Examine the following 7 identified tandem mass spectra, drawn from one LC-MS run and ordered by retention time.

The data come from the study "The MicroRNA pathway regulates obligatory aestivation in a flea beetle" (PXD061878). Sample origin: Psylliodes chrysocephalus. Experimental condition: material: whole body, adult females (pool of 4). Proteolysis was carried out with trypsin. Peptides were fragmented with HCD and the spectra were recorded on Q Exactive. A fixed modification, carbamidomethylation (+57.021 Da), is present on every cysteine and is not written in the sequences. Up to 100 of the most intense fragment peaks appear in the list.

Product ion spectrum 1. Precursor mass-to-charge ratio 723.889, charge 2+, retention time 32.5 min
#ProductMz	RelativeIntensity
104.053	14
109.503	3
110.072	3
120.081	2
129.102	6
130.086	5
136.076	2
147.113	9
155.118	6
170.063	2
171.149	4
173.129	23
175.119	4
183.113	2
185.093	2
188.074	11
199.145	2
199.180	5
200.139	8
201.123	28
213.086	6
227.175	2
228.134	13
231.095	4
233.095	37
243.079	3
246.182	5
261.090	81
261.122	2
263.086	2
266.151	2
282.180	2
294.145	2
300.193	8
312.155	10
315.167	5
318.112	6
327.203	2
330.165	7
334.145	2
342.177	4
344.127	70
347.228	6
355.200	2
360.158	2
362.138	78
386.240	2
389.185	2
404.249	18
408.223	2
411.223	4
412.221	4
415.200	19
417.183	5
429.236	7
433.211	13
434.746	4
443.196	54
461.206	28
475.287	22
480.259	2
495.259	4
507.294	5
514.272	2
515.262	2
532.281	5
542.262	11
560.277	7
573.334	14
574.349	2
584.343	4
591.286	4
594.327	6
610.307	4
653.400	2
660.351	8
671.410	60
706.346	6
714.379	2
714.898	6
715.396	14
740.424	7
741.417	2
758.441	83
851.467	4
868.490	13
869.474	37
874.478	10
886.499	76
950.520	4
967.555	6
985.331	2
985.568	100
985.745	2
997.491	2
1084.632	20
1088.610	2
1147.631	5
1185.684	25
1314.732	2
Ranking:
1. METVVQSPVAGTVK with an M+1 precursor, high, 99%
Calculated mass: 1444.7596 Da
From protein: Pyruvate carboxylase (PSYICH_LOCUS11609, A0A9P0CYZ9)
Position in protein: 1151-1164
Measured neutral mass: 1445.763 Da (M+1 peak)
Assignments: 147.113 y1; 246.182 y2; 347.228 y3; 404.249 y4; 475.287 y5; 671.410 y7; 758.441 y8; 886.499 y9; 985.568 y10; 1084.632 y11; 1185.684 y12; 1314.732 y13; 261.090 b2; 362.138 b3; 461.206 b4; 560.277 b5; 129.102 y1-18; 130.086 y1-17; 386.240 y4-18; 653.400 y7-18; 327.203 y7-18^2; 740.424 y8-18; 741.417 y8-17; 868.490 y9-18; 869.474 y9-17; 434.746 y9-18^2; 967.555 y10-18; 584.343 y12-18^2; 243.079 b2-18; 344.127 b3-18; 443.196 b4-18; 542.262 b5-18; 233.095 a2; 334.145 a3; 433.211 a4; 532.281 a5; 714.379 precursor-18^2; 171.149 internal VV-28; 173.129 internal TV-28; 183.113 internal TV-18; 185.093 internal SP; 199.145 internal VV; 200.139 internal VQ-28; 201.123 internal TV; 213.086 internal ET-18; 228.134 internal VQ; 231.095 internal ET; 282.180 internal TVV-18; 300.193 internal TVV; 312.155 internal ETV-18; 315.167 internal VQS; 330.165 internal ETV; 355.200 internal SPVA; 412.221 internal VQSP; 429.236 internal ETVV; 104.053 M immonium

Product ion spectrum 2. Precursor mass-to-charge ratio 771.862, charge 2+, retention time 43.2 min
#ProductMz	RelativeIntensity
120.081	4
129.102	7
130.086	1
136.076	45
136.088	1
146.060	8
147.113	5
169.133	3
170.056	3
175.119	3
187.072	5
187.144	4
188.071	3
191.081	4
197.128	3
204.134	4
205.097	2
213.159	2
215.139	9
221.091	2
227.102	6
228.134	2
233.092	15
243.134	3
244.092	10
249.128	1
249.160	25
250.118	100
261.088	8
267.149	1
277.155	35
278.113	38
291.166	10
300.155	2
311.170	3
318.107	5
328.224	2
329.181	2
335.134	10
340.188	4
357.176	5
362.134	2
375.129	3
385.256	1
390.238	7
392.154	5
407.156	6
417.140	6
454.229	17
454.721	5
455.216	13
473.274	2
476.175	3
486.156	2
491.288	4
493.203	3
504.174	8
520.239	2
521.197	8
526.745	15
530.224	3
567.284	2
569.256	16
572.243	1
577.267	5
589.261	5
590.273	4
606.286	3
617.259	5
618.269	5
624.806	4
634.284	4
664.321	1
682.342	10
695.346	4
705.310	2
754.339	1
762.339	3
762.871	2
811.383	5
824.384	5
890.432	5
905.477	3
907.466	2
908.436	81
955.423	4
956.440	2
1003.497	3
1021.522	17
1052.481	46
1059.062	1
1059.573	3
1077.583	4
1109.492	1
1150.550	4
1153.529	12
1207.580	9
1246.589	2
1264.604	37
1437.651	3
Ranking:
1. NYGGELPEIDYSGK with an M+1 precursor, high, 99%
Calculated mass: 1540.7046 Da
From protein: CRAL-TRIO domain-containing protein (PSYICH_LOCUS7455, A0A9P0GCG0)
Position in protein: 251-264
Measured neutral mass: 1541.709 Da (M+1 peak)
Assignments: 147.113 y1; 204.134 y2; 291.166 y3; 454.229 y4; 569.256 y5; 682.342 y6; 811.383 y7; 908.436 y8; 454.721 y8^2; 1021.522 y9; 1207.580 y11; 1264.604 y12; 278.113 b2; 335.134 b3; 392.154 b4; 521.197 b5; 634.284 b6; 129.102 y1-18; 130.086 y1-17; 890.432 y8-18; 1246.589 y12-18; 261.088 b2-17; 318.107 b3-17; 375.129 b4-17; 504.174 b5-17; 617.259 b6-17; 956.440 b9-17; 250.118 a2; 493.203 a5; 606.286 a6; 187.072 internal GE; 215.139 internal EL-28; 221.091 internal YG; 227.102 internal PE; 243.134 internal EL; 244.092 internal GGE; 300.155 internal GEL; 340.188 internal ELP; 357.176 internal GGEL; 407.156 internal YGGE; 455.216 internal PEID; 705.310 internal PEIDYS; 136.076 Y immonium

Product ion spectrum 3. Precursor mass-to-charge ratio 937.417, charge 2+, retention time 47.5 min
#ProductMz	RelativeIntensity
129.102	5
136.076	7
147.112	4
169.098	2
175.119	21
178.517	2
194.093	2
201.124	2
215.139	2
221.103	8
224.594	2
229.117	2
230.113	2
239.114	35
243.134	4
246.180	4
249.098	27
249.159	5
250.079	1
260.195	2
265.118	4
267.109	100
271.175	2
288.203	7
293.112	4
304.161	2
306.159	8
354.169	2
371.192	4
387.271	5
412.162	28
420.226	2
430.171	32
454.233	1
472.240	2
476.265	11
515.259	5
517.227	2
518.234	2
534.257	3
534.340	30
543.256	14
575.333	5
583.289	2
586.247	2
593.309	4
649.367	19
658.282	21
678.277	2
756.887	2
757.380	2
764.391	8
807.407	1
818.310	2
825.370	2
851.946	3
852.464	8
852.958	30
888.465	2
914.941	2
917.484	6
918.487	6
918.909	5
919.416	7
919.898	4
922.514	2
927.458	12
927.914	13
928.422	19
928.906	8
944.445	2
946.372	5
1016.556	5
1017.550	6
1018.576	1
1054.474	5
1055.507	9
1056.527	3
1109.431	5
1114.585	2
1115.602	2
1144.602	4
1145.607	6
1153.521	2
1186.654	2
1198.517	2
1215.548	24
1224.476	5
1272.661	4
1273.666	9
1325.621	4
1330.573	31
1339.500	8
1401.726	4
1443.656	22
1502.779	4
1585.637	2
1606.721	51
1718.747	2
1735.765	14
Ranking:
1. HEYLDCQYDDFVIR with an M+1 precursor, high, 99%
Calculated mass: 1871.8148 Da
From protein: NADH dehydrogenase [ubiquinone] 1 beta subcomplex subunit 7 (PSYICH_LOCUS15451, A0A9P0DB35)
Position in protein: 92-105
Measured neutral mass: 1872.819 Da (M+1 peak)
Assignments: 175.119 y1; 288.203 y2; 387.271 y3; 534.340 y4; 649.367 y5; 764.391 y6; 927.458 y7; 1055.507 y8; 1215.548 y9; 1330.573 y10; 1443.656 y11; 1606.721 y12; 1735.765 y13; 267.109 b2; 430.171 b3; 543.256 b4; 658.282 b5; 818.310 b6; 946.372 b7; 1109.431 b8; 1339.500 b10; 1585.637 b12; 271.175 y2-17; 1198.517 y9-17; 1718.747 y13-17; 249.098 b2-18; 412.162 b3-18; 239.114 a2; 515.259 a4; 927.914 precursor-18^2; 201.124 internal LD-28; 229.117 internal LD; 265.118 internal EY-28; 293.112 internal EY; 136.076 Y immonium; 928.422 precursor-18^2 isotope

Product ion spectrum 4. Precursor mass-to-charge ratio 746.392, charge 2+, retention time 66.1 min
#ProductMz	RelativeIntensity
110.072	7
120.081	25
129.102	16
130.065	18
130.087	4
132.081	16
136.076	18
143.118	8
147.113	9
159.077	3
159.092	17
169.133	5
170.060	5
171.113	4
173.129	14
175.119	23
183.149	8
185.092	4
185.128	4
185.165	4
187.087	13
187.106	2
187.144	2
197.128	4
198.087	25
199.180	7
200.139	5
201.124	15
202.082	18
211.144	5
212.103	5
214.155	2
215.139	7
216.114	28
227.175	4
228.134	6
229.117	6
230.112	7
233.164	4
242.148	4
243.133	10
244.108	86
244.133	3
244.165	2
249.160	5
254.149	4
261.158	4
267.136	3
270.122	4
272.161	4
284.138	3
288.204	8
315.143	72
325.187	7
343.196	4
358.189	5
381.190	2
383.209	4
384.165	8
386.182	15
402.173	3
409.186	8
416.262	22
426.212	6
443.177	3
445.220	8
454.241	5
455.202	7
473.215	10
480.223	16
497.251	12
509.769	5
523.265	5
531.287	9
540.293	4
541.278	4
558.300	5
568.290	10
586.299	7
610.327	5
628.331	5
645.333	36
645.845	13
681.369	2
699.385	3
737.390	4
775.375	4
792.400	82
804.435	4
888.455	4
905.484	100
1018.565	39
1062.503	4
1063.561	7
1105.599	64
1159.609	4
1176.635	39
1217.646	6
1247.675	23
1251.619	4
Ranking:
1. GWAASIIFNDQIR with an M+1 precursor, high, 99%
Calculated mass: 1489.7678 Da
From protein: Phosphoribosylformylglycinamidine synthase (PSYICH_LOCUS4758, A0A9P0CKA6)
Position in protein: 839-851
Measured neutral mass: 1490.769 Da (M+1 peak)
Assignments: 175.119 y1; 288.204 y2; 416.262 y3; 531.287 y4; 645.333 y5; 792.400 y6; 905.484 y7; 1018.565 y8; 1105.599 y9; 1176.635 y10; 1247.675 y11; 244.108 b2; 315.143 b3; 386.182 b4; 473.215 b5; 586.299 b6; 699.385 b7; 775.375 y6-17; 888.455 y7-17; 1159.609 y10-17; 455.202 b5-18; 568.290 b6-18; 681.369 b7-18; 216.114 a2; 358.189 a4; 445.220 a5; 558.300 a6; 159.077 internal AS; 173.129 internal SI-28; 199.180 internal II-28; 201.124 internal SI; 212.103 internal AAS-18; 214.155 internal QI-28; 227.175 internal II; 230.112 internal AAS; 233.164 internal IF-28; 242.148 internal QI; 254.149 internal ASI-18; 261.158 internal IF; 272.161 internal ASI; 343.196 internal AASI; 120.081 F immonium; 159.092 W immonium

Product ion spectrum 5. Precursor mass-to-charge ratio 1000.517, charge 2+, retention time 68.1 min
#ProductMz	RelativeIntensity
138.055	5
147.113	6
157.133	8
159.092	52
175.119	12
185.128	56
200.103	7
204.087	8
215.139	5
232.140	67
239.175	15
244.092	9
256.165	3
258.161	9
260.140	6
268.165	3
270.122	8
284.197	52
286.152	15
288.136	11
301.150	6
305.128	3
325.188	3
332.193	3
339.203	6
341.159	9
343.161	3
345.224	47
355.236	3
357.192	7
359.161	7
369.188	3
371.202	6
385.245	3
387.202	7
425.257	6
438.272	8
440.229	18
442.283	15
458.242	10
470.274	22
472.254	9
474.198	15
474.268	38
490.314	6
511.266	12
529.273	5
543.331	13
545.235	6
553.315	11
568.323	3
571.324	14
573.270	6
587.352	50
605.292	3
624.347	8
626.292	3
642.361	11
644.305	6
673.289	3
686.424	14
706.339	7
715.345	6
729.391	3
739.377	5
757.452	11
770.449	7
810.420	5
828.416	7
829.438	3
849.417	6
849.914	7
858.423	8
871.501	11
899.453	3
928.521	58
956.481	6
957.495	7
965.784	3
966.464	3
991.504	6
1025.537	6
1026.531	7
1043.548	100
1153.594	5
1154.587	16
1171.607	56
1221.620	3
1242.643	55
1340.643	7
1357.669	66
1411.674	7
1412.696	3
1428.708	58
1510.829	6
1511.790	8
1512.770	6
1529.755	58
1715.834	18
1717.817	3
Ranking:
1. IAVWTADAQN(deam)GNAVLEIGR with an M+1 precursor, fairly high, 90%
Calculated mass: 1998.0171 Da
From protein: eIF-4F 25 kDa subunit (PSYICH_LOCUS13411, A0A9P0GLV0)
Position in protein: 156-174
Measured neutral mass: 1999.019 Da (M+1 peak)
Assignments: 175.119 y1; 232.140 y2; 345.224 y3; 474.268 y4; 587.352 y5; 686.424 y6; 757.452 y7; 871.501 y8; 928.521 y9; 1043.548 y10; 1171.607 y11; 1242.643 y12; 1357.669 y13; 1428.708 y14; 1529.755 y15; 1715.834 y16; 858.423 y16^2; 185.128 b2; 284.197 b3; 470.274 b4; 571.324 b5; 642.361 b6; 956.481 b9; 1025.537 y10-18; 1026.531 y10-17; 1153.594 y11-18; 1154.587 y11-17; 1340.643 y13-17; 1411.674 y14-17; 706.339 y14-17^2; 849.417 y16-18^2; 849.914 y16-17^2; 553.315 b5-18; 624.347 b6-18; 739.377 b7-18; 810.420 b8-18; 157.133 a2; 442.283 a4; 543.331 a5; 991.504 precursor-17^2; 200.103 internal AQ; 244.092 internal QN(deam); 258.161 internal VW-28; 260.140 internal WT-28; 270.122 internal WT-18; 286.152 internal VW; 288.136 internal WT; 357.192 internal AVW; 387.202 internal VWT; 458.242 internal AVWT; 474.198 internal WTAD; 159.092 W immonium

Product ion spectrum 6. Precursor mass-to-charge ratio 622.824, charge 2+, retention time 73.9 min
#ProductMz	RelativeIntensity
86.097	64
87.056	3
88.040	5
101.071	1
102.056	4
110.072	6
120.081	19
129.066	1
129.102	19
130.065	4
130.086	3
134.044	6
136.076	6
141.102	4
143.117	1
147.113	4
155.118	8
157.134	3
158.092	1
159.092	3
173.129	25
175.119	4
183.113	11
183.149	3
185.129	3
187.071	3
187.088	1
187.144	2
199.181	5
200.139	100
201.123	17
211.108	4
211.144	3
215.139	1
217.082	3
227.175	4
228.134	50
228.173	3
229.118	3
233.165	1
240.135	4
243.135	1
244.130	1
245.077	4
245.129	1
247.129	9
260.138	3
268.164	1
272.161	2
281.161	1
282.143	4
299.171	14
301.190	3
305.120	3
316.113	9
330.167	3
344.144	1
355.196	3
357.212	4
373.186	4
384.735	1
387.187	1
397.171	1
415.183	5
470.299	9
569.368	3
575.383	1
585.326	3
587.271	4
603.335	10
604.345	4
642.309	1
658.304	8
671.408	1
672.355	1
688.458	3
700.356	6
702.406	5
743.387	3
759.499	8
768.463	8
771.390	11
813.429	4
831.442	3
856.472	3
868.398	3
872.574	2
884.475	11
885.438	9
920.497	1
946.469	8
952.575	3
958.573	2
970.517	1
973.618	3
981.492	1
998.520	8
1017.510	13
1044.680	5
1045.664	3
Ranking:
1. NLADEVKDLLD, high, 99%
Calculated mass: 1243.6296 Da
From protein: Myosin heavy chain, muscle (PSYICH_LOCUS1747, A0A9P0CBR1)
Position in protein: 1501-1511
Measured neutral mass: 1243.633 Da
Assignments: 134.044 y1; 247.129 y2; 603.335 y5; 702.406 y6; 831.442 y7; 946.469 y8; 1017.510 y9; 228.134 b2; 299.171 b3; 642.309 b6; 885.438 b8; 998.520 b9; 229.118 y2-18; 585.326 y5-18; 813.429 y7-18; 211.108 b2-17; 281.161 b3-18; 282.143 b3-17; 397.171 b4-17; 868.398 b8-17; 981.492 b9-17; 87.056 a1; 200.139 a2; 970.517 a9; 157.134 internal LA-28; 185.129 internal LA; 187.071 internal AD; 199.181 internal LL-28; 217.082 internal DE-28; 227.175 internal LL; 228.173 internal VK; 244.130 internal KD; 245.077 internal DE; 316.113 internal ADE; 344.144 internal DEV; 357.212 internal EVK; 415.183 internal ADEV; 470.299 internal KDLL; 86.097 L/I immonium; 88.040 D immonium; 102.056 E immonium

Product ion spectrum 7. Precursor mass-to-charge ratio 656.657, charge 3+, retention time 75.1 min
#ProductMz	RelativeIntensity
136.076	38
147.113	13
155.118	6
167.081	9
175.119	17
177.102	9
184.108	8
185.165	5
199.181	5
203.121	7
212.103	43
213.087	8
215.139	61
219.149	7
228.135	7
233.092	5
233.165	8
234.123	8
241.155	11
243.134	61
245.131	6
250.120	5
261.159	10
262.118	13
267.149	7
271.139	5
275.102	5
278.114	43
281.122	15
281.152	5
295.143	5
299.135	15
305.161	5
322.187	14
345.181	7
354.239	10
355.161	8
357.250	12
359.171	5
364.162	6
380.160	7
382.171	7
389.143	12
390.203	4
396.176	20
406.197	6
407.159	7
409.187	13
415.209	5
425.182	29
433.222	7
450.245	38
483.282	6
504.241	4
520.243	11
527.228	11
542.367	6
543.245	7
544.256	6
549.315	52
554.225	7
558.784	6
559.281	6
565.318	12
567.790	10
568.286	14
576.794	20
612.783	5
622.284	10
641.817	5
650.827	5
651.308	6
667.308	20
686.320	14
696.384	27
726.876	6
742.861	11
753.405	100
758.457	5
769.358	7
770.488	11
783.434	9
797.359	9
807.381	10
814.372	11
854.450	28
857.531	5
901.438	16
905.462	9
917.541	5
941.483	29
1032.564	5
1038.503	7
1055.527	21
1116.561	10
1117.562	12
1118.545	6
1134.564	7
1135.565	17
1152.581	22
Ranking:
1. LEYNFFPNSTGFVQFR with an M+2 precursor, high, 99%
Calculated mass: 1964.9421 Da
From protein: Farnesoic acid O-methyl transferase domain-containing protein (PSYICH_LOCUS7491, A0A9P0CVC4)
Position in protein: 12-27
Measured neutral mass: 1966.949 Da (M+2 peak)
Assignments: 175.119 y1; 322.187 y2; 450.245 y3; 549.315 y4; 696.384 y5; 753.405 y6; 854.450 y7; 941.483 y8; 1055.527 y9; 1152.581 y10; 576.794 y10^2; 243.134 b2; 406.197 b3; 520.243 b4; 667.308 b5; 814.372 b6; 305.161 y2-17; 433.222 y3-17; 1038.503 y9-17; 1134.564 y10-18; 567.790 y10-18^2; 568.286 y10-17^2; 641.817 y11-17^2; 215.139 a2; 184.108 internal PN-28; 212.103 internal PN; 228.135 internal VQ; 234.123 internal NF-28; 245.131 internal FP; 250.120 internal YN-28; 262.118 internal NF; 267.149 internal FF-28; 278.114 internal YN; 281.122 internal PNS-18; 295.143 internal FF; 299.135 internal PNS; 359.171 internal FPN; 389.143 internal EYN-18; 407.159 internal EYN; 409.187 internal NFF; 425.182 internal YNF; 554.225 internal EYNF; 136.076 Y immonium; 1135.565 y10-18 isotope